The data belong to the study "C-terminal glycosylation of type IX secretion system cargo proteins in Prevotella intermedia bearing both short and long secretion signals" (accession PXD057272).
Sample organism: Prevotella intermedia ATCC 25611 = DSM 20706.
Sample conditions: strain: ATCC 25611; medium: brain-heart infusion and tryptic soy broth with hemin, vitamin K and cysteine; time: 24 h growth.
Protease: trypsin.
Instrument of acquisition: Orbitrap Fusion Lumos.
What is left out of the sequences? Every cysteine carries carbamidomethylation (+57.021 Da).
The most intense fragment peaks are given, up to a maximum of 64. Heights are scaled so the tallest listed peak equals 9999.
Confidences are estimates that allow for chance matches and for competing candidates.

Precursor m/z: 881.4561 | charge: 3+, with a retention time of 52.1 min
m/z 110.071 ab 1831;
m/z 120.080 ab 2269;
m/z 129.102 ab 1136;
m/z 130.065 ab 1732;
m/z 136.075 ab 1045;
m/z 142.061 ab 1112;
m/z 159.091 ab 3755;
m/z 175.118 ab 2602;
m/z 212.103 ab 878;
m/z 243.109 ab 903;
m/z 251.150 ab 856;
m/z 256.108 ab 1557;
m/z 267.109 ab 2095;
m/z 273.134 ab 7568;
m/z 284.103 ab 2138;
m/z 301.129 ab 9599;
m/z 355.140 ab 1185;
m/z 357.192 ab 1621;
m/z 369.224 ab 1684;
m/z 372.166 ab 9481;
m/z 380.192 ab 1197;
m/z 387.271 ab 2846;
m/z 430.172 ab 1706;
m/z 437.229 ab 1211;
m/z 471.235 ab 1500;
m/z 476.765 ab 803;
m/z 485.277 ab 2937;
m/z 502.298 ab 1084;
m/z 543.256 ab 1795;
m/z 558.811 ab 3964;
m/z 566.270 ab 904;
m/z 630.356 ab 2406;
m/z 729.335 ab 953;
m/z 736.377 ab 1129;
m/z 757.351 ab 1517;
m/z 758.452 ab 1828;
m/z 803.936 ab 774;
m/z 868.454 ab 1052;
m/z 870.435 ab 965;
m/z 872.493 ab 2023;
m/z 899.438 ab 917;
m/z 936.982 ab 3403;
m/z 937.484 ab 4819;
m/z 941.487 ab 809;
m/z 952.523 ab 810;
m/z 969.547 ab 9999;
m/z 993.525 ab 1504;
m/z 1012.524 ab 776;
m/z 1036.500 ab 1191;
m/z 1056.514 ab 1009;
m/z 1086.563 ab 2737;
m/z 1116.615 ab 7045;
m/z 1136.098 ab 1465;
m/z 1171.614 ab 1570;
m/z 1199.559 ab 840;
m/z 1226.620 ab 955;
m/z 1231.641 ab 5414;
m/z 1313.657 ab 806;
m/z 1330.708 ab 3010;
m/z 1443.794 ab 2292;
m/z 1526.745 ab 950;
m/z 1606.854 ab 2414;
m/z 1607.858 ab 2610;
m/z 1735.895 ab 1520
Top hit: NWAVWLHEYLVDFPNKQDVLR (prob. 99%)
Mods: none
Elemental formula: C125H180N32O32
Theoretical neutral mass: 2641.3441 Da
Mass error: +0.9 ppm
Cleavages seen: 18 of 20
Protein: Methionine--tRNA ligase (metG, A0A2M8TIC0)
Species: Prevotella intermedia
Precursor neutral mass: 2641.346 Da
Fragment assignments:
m/z 110.071 ab 1831 ion Imm-H;
m/z 120.080 ab 2269 ion Imm-F;
m/z 129.102 ab 1136 ion ?;
m/z 130.065 ab 1732 ion ?;
m/z 136.075 ab 1045 ion Imm-Y;
m/z 142.061 ab 1112 ion ?;
m/z 159.091 ab 3755 ion Imm-W;
m/z 175.118 ab 2602 ion y1;
m/z 212.103 ab 878 ion int. PN;
m/z 243.109 ab 903 ion ?;
m/z 251.150 ab 856 ion int. LH;
m/z 256.108 ab 1557 ion ?;
m/z 267.109 ab 2095 ion int. HE;
m/z 273.134 ab 7568 ion a2;
m/z 284.103 ab 2138 ion b2-NH3;
m/z 301.129 ab 9599 ion b2;
m/z 355.140 ab 1185 ion b3-NH3;
m/z 357.192 ab 1621 ion int. WAV;
m/z 369.224 ab 1684 ion ?;
m/z 372.166 ab 9481 ion b3;
m/z 380.192 ab 1197 ion int. LHE;
m/z 387.271 ab 2846 ion y3;
m/z 430.172 ab 1706 ion int. HEY;
m/z 437.229 ab 1211 ion int. WLH;
m/z 471.235 ab 1500 ion b4;
m/z 476.765 ab 803 ion y8-NH3 2+;
m/z 485.277 ab 2937 ion y8 2+;
m/z 502.298 ab 1084 ion y4;
m/z 543.256 ab 1795 ion int. LHEY;
m/z 558.811 ab 3964 ion y9 2+;
m/z 566.270 ab 904 ion int. WLHE;
m/z 630.356 ab 2406 ion y5;
m/z 729.335 ab 953 ion ?;
m/z 736.377 ab 1129 ion ?;
m/z 757.351 ab 1517 ion ?;
m/z 758.452 ab 1828 ion y6;
m/z 803.936 ab 774 ion y13 2+;
m/z 868.454 ab 1052 ion y14 2+;
m/z 870.435 ab 965 ion ?;
m/z 872.493 ab 2023 ion y7;
m/z 899.438 ab 917 ion ?;
m/z 936.982 ab 3403 ion y15 2+;
m/z 937.484 ab 4819 ion y15 2+ isotope;
m/z 941.487 ab 809 ion ?;
m/z 952.523 ab 810 ion y8-NH3;
m/z 969.547 ab 9999 ion y8;
m/z 993.525 ab 1504 ion y16 2+;
m/z 1012.524 ab 776 ion ?;
m/z 1036.500 ab 1191 ion b8;
m/z 1056.514 ab 1009 ion ?;
m/z 1086.563 ab 2737 ion y17 2+;
m/z 1116.615 ab 7045 ion y9;
m/z 1136.098 ab 1465 ion y18 2+;
m/z 1171.614 ab 1570 ion y19 2+;
m/z 1199.559 ab 840 ion b9;
m/z 1226.620 ab 955 ion ?;
m/z 1231.641 ab 5414 ion y10;
m/z 1313.657 ab 806 ion ?;
m/z 1330.708 ab 3010 ion y11;
m/z 1443.794 ab 2292 ion y12;
m/z 1526.745 ab 950 ion b12;
m/z 1606.854 ab 2414 ion y13;
m/z 1607.858 ab 2610 ion y13 isotope;
m/z 1735.895 ab 1520 ion y14